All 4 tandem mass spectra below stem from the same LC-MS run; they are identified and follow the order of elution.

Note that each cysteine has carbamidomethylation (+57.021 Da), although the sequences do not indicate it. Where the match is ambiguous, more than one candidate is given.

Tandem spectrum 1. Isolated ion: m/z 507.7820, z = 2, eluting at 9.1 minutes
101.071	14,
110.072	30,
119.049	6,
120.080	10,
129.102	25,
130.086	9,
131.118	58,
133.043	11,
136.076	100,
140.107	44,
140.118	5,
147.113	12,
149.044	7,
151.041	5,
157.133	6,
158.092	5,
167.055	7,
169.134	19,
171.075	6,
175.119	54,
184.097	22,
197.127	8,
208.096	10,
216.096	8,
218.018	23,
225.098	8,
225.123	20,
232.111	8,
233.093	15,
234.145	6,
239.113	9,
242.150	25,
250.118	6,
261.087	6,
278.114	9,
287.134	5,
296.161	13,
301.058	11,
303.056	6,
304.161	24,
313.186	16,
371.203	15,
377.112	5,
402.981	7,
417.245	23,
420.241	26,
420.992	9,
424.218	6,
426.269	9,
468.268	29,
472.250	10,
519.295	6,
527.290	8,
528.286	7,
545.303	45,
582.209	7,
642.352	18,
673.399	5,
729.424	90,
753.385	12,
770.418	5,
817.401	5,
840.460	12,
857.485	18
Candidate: QLK[Succinyl]GALER - 0.95
Neutral mass: 1013.549 Da
Identified fragments: 175.12 y1, 545.30 y5, 242.15 b2, 304.16 y2, 417.25 y3, 225.12 b2-NH3, 101.07 a1, 287.13 y2-NH3, 158.09 y1-NH3
Looks chimeric with: YNTDCVQGLTHSK/3 at m/z 508.24, with 147.11 y1, 234.15 y2, 278.11 b2, 371.20 y3, 472.25 y4, 642.35 y6, 770.42 y7

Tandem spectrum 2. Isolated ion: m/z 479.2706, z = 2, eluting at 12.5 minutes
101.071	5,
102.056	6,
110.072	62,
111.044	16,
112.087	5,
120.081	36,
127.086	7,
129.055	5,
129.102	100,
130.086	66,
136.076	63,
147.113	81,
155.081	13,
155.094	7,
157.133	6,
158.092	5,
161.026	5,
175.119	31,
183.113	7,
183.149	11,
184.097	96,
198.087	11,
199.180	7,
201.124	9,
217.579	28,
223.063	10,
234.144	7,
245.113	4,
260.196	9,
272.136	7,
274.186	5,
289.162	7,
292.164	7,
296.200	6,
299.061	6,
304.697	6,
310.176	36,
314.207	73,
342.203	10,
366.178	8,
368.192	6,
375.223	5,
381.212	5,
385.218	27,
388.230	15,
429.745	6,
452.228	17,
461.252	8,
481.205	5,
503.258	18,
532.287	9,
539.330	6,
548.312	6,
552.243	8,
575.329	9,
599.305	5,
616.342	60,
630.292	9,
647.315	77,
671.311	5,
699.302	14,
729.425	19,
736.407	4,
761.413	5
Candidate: K[Succinyl]IIDNVR - 0.95
Neutral mass: 956.527 Da
Identified fragments: 314.21 a2, 616.34 y5, 175.12 y1, 729.43 y6, 503.26 y4, 388.23 y3, 342.20 b2, 201.12 a1, 112.09 imm. R-NH3, 274.19 y2, 158.09 y1-NH3

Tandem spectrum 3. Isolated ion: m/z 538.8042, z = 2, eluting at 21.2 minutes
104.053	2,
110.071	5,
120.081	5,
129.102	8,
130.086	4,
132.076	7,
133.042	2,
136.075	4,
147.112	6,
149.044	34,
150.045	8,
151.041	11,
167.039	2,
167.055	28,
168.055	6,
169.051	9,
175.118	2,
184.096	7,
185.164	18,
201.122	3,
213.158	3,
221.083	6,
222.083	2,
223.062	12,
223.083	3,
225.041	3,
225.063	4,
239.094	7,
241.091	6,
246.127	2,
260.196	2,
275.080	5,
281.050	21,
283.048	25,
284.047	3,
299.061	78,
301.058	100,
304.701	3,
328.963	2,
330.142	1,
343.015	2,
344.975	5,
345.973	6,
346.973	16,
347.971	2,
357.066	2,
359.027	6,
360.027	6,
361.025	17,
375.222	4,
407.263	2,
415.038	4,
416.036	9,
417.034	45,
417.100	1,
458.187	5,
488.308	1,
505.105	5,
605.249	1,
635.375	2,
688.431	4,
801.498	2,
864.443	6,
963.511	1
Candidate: LVNDK[Succinyl]FIK - 0.90
Neutral mass: 1075.594 Da
Identified fragments: 185.16 a2, 129.10 y1-H2O, 147.11 y1, 864.44 y6, 120.08 imm. F, 130.09 y1-NH3, 213.16 b2, 260.20 y2, 407.26 y3, 635.38 y4, 963.51 y7

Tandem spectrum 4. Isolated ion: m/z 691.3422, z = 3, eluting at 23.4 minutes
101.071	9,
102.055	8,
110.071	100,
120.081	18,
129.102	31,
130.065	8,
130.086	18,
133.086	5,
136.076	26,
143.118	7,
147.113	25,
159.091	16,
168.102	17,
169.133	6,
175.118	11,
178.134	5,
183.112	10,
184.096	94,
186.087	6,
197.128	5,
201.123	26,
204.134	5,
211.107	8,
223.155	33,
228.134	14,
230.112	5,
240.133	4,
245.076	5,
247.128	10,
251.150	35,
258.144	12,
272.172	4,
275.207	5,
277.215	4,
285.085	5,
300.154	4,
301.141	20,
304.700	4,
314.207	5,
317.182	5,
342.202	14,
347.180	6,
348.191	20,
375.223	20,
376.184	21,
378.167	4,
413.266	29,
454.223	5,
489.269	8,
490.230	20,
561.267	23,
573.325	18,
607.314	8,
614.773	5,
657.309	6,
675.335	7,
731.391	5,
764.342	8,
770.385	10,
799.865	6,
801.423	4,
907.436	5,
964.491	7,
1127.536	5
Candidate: HLNLEYHSSM[Oxidation]IADAVK[Succinyl]K - 0.99
Neutral mass: 2071.005 Da
Identified fragments: 110.07 imm. H, 251.15 b2, 223.16 a2, 129.10 y1-H2O, 136.08 imm. Y, 147.11 y1, 375.22 y2, 130.09 y1-NH3, 770.39 b6, 607.31 b5, 764.34 b13++, 102.06 imm. E, 799.87 b14++, 347.18 b3-H2O, 614.77 b10++, 731.39 y6, 454.22 b7++, 907.44 b7, 300.15 internal-IAD

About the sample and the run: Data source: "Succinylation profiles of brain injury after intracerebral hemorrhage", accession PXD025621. Species sampled: Mus musculus. The study asks how lysine succinylation of brain proteins changes after intracerebral hemorrhage in mice. Hemorrhage was induced by collagenase injection into the left striatum, with saline-injected sham controls. Brain tissue was taken 3 days later for label-free quantitative succinylproteomics, with three biological replicates per group. The sample: strain: C57BL/6; material: brain tissue; treatment: sham (saline injection); time: 3 days after surgery; extract: succinyllysine-enriched peptides. Digest: trypsin. Fragmentation: HCD; instrument: Q Exactive HF.